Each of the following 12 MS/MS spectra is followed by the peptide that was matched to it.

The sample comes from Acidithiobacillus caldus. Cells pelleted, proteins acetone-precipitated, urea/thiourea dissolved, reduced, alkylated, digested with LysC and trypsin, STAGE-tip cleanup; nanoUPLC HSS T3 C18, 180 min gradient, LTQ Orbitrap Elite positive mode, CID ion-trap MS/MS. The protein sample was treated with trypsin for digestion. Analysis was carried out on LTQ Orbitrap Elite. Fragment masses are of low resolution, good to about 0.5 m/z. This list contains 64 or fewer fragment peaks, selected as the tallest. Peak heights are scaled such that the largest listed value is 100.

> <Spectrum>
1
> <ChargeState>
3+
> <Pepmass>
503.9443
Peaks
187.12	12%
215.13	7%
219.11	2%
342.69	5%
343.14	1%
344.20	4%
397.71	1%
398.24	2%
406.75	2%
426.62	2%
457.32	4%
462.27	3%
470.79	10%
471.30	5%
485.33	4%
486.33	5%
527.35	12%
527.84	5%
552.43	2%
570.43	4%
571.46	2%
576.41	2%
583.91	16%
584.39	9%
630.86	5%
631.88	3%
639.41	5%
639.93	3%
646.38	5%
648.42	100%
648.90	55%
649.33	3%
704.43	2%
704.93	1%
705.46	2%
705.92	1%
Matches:
  TLELLQQPGFHAR (0.99)
Error: +0.7 ppm | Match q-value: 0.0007
Explained peaks: a2 at 187.12, b2 at 215.13, y6²⁺ at 342.69, b3 at 344.20, y7²⁺ at 406.75, b4 at 457.32, y8²⁺ at 470.79, y9²⁺ at 527.35, b5-H2O at 552.43, b5 at 570.43, b5 iso1 at 571.46, y10²⁺ at 583.91, y11²⁺ at 648.42

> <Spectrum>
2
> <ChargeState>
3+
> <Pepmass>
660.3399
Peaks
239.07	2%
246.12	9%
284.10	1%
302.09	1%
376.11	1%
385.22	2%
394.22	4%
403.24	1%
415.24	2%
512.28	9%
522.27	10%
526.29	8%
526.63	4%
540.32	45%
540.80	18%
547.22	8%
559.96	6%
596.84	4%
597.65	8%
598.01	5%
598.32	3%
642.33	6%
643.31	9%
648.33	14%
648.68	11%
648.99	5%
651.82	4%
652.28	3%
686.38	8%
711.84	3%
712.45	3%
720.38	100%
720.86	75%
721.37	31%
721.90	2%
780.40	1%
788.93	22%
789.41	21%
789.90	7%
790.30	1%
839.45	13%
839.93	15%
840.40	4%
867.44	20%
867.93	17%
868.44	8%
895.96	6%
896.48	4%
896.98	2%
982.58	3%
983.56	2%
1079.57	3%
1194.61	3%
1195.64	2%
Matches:
  STITHPASTTHGRVSAEAR (0.90)
Error: -0.1 ppm | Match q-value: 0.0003
Explained peaks: y2 at 246.12, b4-H2O at 385.22, b4 at 403.24, b15³⁺ or a5 at 512.28, b5-H2O at 522.27, y15³⁺ at 526.29, b5 at 540.32, y17³⁺ at 597.65, y14²⁺ at 720.38, y15²⁺ at 788.93, y16²⁺ at 839.45, b17²⁺ at 867.44, y17²⁺ at 895.96, b9 at 896.48, y9 at 982.58, y9 iso1 at 983.56

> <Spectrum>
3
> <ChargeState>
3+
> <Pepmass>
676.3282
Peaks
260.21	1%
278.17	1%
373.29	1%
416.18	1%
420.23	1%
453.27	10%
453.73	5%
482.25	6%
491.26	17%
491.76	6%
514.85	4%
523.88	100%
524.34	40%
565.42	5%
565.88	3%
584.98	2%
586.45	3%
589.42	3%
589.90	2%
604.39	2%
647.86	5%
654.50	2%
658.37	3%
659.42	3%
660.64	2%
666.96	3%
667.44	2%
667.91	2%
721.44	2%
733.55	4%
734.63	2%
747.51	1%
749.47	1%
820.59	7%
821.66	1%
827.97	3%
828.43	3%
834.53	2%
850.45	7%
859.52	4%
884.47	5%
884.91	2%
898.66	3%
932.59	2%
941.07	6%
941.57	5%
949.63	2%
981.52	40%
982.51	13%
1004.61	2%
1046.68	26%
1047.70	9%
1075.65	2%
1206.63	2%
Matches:
  GDFRMDAGMPESFNVLLK (0.99)
Error: -1.2 ppm | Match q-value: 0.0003
Explained peaks: b9-H2O²⁺ at 482.25, b9²⁺ at 491.26, y9-H2O²⁺ at 514.85, y9²⁺ at 523.88, y5 at 586.45, b11²⁺ at 604.39, b12²⁺ at 647.86, y6 at 733.55, y6 iso1 at 734.63, y7 at 820.59, y7 iso1 at 821.66, b15²⁺ at 827.97, b8 at 850.45, b16²⁺ at 884.47, b17²⁺ at 941.07, y8 at 949.63, b9 at 981.52, b9 iso1 at 982.51, y9 at 1046.68, y9 iso1 at 1047.70

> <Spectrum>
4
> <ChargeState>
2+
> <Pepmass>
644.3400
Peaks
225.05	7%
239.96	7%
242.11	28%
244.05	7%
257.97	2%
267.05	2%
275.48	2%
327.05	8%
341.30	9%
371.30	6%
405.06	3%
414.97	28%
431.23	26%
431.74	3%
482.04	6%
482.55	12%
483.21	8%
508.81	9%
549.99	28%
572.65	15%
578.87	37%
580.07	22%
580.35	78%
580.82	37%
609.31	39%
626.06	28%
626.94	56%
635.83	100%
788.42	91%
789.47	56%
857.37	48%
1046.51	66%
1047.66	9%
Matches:
  LKEEPMEQRK (0.90)
Error: +0.1 ppm | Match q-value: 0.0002
Explained peaks: b2-NH3 at 225.05, b2 at 242.11, b3 at 371.30, y3 at 431.23, b4-NH3 at 483.21, y9-H2O²⁺ at 578.87, y6 at 788.42, y6 iso1 at 789.47, b7 at 857.37, y8 at 1046.51, y8 iso1 at 1047.66

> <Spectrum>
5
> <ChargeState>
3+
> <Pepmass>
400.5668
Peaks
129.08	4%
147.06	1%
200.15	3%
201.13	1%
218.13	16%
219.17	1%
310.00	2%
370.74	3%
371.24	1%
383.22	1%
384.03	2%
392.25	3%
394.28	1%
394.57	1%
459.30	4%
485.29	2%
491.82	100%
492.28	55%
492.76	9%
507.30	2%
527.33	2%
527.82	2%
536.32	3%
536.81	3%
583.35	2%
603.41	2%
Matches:
  RAEQILRDAK (0.90)
Error: +0.3 ppm | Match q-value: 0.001
Explained peaks: y2 at 218.13, b8²⁺ at 491.82, b9²⁺ at 527.33

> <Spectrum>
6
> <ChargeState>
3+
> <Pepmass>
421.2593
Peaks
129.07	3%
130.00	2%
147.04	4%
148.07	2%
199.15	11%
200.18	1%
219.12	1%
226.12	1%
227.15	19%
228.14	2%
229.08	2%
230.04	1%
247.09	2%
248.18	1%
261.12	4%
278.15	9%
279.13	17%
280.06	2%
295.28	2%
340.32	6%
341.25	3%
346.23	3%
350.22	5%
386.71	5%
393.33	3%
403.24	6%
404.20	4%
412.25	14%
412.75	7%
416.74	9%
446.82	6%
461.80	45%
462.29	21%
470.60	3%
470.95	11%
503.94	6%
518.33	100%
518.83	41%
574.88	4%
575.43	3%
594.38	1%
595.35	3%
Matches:
  LLLPIDHLATR (0.90)
Error: +0.5 ppm | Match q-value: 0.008
Explained peaks: a2 at 199.15, b2 at 227.15, b3 at 340.32, y8²⁺ at 461.80, y9²⁺ at 518.33, y10²⁺ at 574.88

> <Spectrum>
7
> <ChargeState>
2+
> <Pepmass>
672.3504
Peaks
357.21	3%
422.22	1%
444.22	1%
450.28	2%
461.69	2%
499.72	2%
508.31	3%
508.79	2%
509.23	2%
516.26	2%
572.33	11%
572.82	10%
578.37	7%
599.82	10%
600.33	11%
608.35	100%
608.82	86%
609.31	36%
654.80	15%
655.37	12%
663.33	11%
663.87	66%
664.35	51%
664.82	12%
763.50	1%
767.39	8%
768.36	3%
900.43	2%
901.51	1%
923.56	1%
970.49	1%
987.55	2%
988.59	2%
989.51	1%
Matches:
  AERSHANRFQK (0.99)
Error: +0.6 ppm | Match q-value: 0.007
Explained peaks: b3 at 357.21, y3 at 422.22, y9²⁺ at 572.33, y4 at 578.37, precursor-H2O²⁺ at 663.33, y8 at 987.55, y8 iso1 at 988.59

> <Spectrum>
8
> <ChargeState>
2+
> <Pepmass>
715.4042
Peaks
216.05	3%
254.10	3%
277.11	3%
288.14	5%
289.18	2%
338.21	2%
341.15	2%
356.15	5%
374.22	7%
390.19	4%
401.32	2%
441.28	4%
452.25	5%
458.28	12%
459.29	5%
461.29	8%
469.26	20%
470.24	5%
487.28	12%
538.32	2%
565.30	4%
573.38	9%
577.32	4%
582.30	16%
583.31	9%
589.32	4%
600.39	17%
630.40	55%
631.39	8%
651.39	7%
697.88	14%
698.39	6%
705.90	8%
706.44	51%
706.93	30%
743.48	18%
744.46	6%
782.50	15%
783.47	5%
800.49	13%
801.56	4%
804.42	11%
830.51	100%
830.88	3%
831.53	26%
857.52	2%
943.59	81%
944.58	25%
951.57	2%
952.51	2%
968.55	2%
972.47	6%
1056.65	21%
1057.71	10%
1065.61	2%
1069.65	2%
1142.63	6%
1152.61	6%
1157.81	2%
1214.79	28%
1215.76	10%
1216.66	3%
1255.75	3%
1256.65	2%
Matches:
  SQGTIISLGDGILR (0.99)
Error: +0.1 ppm | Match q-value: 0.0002
Explained peaks: b2 at 216.05, y2 at 288.14, b4-H2O at 356.15, b4 at 374.22, y3 at 401.32, y4-NH3 at 441.28, y4 at 458.28, b5-H2O at 469.26, b5 at 487.28, y5 at 573.38, b6-H2O at 582.30, b6 at 600.39, y6 at 630.40, y6 iso1 at 631.39, precursor-H2O²⁺ at 706.44, y7 at 743.48, y7 iso1 at 744.46, b8-H2O at 782.50, b8 at 800.49, b8 iso1 at 801.56, y8 at 830.51, b9 at 857.52, y9 at 943.59, y9 iso1 at 944.58, b10 at 972.47, y10 at 1056.65, y10 iso1 at 1057.71, b12 at 1142.63, y11 at 1157.81, y12 at 1214.79, y12 iso1 at 1215.76, b13 at 1255.75, b13 iso1 at 1256.65

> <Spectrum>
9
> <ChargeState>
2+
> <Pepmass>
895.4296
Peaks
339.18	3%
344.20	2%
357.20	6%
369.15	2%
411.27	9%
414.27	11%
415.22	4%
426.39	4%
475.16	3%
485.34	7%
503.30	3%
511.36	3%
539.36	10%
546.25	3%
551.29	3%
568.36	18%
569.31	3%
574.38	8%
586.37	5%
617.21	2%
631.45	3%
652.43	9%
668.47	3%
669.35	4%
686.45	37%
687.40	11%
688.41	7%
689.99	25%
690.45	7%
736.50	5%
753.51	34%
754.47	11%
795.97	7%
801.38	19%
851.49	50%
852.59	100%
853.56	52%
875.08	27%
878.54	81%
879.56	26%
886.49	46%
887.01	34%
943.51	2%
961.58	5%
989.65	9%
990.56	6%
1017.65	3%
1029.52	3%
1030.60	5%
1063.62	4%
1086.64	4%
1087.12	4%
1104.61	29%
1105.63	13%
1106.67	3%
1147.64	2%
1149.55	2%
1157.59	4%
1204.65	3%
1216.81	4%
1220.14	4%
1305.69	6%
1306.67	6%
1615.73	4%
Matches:
  AERLYGAIDDSGGFYR (0.99)
Error: +0.9 ppm | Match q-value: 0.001
Explained peaks: b3-H2O at 339.18, b3 at 357.20, y3 at 485.34, y6-H2O at 668.47, y6-NH3 at 669.35, y6 at 686.45, y6 iso1 at 687.40, b6 at 690.45, y7 at 801.38, precursor-H2O²⁺ at 886.49, a9 at 961.58, b9 at 989.65, b9 iso1 at 990.56, y9 at 1029.52, b10-H2O at 1086.64, b10 at 1104.61, b10 iso1 at 1105.63, y11 at 1157.59, b13 at 1305.69, b13 iso1 at 1306.67, b15 at 1615.73

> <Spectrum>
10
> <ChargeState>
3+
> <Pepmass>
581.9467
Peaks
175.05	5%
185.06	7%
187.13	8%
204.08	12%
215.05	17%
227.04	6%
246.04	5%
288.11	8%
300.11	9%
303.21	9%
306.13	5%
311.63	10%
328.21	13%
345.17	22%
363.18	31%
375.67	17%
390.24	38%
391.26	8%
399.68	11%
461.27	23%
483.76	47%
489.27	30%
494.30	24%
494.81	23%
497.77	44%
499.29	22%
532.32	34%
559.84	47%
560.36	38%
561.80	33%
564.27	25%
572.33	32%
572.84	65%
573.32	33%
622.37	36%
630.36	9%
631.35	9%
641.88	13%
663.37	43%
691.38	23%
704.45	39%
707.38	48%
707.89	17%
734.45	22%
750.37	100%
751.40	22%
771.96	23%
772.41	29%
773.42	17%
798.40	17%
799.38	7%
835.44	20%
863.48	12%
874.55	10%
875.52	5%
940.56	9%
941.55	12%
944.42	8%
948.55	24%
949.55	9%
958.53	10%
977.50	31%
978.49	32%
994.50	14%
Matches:
  SNEPRVDPVGAC[+57.0215]VGMR (0.99)
Error: -0.5 ppm | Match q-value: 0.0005
Explained peaks: y1 at 175.05, b2-NH3 at 185.06, y2-H2O at 288.11, a3 at 303.21, y2 at 306.13, y5²⁺ at 311.63, y3-H2O at 345.17, y3 at 363.18, y7²⁺ at 375.67, b7²⁺ at 399.68, b9²⁺ at 497.77, b11²⁺ at 561.80, y5 at 622.37, b12²⁺ at 641.88, b13²⁺ at 691.38, y13²⁺ at 707.38, y7 at 750.37, y7 iso1 at 751.40, y14²⁺ at 771.96, b7 at 798.40, b7 iso1 at 799.38, b9 at 994.50

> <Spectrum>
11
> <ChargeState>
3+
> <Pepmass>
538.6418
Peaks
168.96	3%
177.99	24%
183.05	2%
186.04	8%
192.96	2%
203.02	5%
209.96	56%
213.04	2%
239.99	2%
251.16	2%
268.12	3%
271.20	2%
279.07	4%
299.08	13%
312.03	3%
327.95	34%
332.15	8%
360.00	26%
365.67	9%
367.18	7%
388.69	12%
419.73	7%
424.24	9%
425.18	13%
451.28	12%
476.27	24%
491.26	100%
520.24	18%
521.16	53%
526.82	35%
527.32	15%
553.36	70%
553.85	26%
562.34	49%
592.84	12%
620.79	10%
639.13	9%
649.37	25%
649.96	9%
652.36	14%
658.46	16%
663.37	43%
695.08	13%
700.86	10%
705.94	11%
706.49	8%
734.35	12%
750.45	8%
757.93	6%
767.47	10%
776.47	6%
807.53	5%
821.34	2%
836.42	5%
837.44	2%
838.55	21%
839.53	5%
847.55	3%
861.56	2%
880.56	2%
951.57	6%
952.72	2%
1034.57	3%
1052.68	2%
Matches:
  ANILELLAITAGTDAK (0.90)
Error: -0.0 ppm | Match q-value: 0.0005
Explained peaks: b2 at 186.04, b3 at 299.08, b6²⁺ at 327.95, y7²⁺ at 332.15, y8²⁺ at 388.69, b8²⁺ at 419.73, y9²⁺ at 424.24, b9²⁺ at 476.27, y5 at 491.26, b10²⁺ at 526.82, b11-H2O²⁺ at 553.36, y6 at 562.34, y12-H2O²⁺ at 592.84, y13-H2O²⁺ at 649.37, y13²⁺ at 658.46, y7 at 663.37, y14-H2O²⁺ at 705.94, b15²⁺ at 734.35, b7-NH3 at 750.45, b7 at 767.47, y8 at 776.47, b8 at 838.55, b8 iso1 at 839.53, y9 at 847.55, b9 at 951.57, b9 iso1 at 952.72, b10-H2O at 1034.57, b10 at 1052.68

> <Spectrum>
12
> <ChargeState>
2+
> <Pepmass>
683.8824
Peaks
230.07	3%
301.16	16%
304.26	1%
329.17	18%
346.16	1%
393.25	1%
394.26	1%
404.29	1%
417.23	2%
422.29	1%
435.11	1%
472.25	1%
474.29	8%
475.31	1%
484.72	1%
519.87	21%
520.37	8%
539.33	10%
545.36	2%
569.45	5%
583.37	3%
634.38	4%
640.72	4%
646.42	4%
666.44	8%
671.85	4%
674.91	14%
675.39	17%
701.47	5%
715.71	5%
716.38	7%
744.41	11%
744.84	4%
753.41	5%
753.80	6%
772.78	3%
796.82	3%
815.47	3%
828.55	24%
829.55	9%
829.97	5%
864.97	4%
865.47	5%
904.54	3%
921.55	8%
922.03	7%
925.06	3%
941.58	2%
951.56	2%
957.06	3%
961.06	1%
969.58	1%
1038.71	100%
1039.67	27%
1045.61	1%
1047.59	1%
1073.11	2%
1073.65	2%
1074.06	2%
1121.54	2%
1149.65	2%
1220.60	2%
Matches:
  GGDVPLPTDVVVAK (0.99)
Error: -0.1 ppm | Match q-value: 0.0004
Explained peaks: b3 at 230.07, a4 at 301.16, b4 at 329.17, y10²⁺ at 519.87, b6 at 539.33, y11²⁺ at 569.45, precursor-H2O²⁺ at 674.91, y8 at 828.55, y8 iso1 at 829.55, y9 at 941.58, b10 at 951.56, y10 at 1038.71, y10 iso1 at 1039.67, b12 at 1149.65